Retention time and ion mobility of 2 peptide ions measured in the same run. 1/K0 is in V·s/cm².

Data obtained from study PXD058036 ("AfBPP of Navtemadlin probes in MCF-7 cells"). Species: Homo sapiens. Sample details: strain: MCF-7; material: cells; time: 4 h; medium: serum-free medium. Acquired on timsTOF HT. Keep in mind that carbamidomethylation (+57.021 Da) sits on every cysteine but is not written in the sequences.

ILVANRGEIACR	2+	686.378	7.0	0.973
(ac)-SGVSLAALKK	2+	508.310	9.5	0.870